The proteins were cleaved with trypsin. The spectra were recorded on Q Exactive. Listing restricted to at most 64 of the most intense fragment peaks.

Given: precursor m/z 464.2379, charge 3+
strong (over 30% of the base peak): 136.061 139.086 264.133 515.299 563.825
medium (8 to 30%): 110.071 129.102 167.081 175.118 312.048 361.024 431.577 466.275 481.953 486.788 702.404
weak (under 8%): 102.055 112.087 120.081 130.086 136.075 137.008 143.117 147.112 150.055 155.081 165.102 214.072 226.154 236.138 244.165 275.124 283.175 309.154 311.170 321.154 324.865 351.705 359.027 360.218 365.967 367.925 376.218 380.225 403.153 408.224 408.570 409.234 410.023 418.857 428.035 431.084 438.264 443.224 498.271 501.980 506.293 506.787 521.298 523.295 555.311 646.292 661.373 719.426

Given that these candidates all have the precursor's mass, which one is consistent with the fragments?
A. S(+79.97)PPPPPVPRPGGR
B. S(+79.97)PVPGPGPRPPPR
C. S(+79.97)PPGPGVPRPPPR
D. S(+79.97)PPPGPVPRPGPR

C fits best.

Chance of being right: 99%
Identified fragments:
112.087 → Imm-R-NH3
155.081 → int PG
167.081 → b2-H3PO4
175.118 → y1
264.133 → b3-H3PO4
309.154 → int PGPG
311.170 → int GPGV
321.154 → b4-H3PO4
351.705 → y6-NH3++
360.218 → y6++
376.218 → y11+++
408.224 → int PGPGV
408.570 → y12+++
431.577 → precursor-H3PO4+++
438.264 → y8++
466.275 → y4
486.788 → y9++
506.787 → y10-NH3++
515.299 → y10++
555.311 → y11-NH3++
563.825 → y11++
702.404 → y6-NH3
719.426 → y6